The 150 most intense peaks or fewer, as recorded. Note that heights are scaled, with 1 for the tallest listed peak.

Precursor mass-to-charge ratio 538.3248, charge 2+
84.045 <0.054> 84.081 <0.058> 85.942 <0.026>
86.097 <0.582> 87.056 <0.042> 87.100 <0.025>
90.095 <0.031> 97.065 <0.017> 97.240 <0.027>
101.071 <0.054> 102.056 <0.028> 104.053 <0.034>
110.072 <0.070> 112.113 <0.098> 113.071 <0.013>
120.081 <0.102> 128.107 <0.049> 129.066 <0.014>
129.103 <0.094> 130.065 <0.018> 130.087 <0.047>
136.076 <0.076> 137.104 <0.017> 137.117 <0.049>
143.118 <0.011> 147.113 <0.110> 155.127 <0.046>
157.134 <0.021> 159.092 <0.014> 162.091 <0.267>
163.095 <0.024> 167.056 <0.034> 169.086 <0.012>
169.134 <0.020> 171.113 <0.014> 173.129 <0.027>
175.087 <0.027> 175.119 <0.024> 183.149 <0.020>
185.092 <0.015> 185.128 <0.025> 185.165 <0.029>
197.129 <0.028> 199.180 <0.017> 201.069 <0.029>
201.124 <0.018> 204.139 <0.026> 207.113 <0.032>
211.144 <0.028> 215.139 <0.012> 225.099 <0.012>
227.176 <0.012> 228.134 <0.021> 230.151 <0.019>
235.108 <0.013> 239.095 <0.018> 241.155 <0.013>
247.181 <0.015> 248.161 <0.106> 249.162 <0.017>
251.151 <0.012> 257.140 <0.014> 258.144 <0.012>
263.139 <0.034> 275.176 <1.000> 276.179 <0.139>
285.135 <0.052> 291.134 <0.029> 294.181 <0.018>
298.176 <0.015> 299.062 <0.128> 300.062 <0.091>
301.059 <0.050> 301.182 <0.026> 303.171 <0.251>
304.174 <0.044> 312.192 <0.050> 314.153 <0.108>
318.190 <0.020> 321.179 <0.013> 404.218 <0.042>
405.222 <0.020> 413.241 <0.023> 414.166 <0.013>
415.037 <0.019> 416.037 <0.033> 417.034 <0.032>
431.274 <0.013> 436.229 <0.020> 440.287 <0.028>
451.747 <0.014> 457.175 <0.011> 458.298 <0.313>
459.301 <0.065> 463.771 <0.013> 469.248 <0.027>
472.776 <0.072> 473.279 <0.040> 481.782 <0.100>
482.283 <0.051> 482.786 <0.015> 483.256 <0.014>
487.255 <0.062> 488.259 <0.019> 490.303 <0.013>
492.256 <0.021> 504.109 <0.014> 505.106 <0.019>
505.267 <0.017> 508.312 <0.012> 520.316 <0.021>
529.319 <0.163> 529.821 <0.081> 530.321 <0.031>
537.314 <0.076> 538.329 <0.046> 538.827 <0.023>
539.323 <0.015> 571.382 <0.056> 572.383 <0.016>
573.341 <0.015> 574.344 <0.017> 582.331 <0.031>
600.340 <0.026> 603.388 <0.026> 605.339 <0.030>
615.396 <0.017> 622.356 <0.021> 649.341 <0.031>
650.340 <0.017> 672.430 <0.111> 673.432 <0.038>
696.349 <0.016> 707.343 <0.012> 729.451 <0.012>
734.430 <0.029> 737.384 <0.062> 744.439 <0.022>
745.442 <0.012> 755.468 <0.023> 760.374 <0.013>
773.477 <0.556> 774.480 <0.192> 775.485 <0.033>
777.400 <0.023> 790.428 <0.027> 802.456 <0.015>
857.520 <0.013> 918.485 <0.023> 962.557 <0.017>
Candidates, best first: no peptide assigned
Observed mass: 1074.635 Da

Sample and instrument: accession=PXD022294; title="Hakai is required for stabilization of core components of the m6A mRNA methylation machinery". The sample material stems from Drosophila melanogaster. The sample: strain: S2R+; material: cells; silac mix: Hakai knockdown (heavy) vs lacZ control knockdown (light), forward. Proteins were digested with trypsin. MS/MS on Q Exactive Plus, fragmentation by HCD.